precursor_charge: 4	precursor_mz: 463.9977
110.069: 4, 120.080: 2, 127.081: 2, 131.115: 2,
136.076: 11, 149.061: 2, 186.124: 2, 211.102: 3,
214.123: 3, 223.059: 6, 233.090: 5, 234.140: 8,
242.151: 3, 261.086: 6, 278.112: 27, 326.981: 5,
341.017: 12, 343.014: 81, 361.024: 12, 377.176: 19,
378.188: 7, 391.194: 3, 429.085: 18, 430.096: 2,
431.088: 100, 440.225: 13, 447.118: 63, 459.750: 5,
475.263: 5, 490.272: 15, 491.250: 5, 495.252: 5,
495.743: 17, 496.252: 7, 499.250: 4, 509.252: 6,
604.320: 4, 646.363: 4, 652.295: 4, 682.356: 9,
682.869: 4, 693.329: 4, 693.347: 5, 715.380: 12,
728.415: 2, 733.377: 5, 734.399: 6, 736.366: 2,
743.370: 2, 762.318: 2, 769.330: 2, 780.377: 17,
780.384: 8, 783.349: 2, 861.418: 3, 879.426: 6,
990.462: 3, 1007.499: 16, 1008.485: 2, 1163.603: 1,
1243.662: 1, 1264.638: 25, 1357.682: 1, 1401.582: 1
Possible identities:
* YNVLVGSLQVSGHQHSK | 0.99
Mods: none; Molecular formula: C81H129N25O25; Precursor error: +1.4 ppm; Share of listed intensity explained: 37%; Backbone bonds with an ion: 11 of 16; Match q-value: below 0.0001; Precursor neutral mass: 1851.962 Da
Ion assignments: 278.112: b2; 1264.638: y12; 377.176: b3; 495.743: y9-NH3 2+; 780.377: y7; 1007.499: y9; 490.272: b4; 440.225: y8 2+; 715.380: b7-H2O; 136.076: Imm-Y; 682.356: y13 2+; 234.140: y2; 879.426: y8; 261.086: b2-NH3; 733.377: b7; 693.347: y6; 495.252: y9-H2O 2+; 110.069: Imm-H; 604.320: y11 2+; 646.363: b6; 861.418: y8-H2O; 990.462: y9-NH3

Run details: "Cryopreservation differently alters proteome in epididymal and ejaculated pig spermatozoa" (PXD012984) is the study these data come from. The sample was sourced from Sus scrofa domesticus. Sample details: material: spermatozoa. Proteolysis: trypsin. Instrument for these spectra: TripleTOF 5600.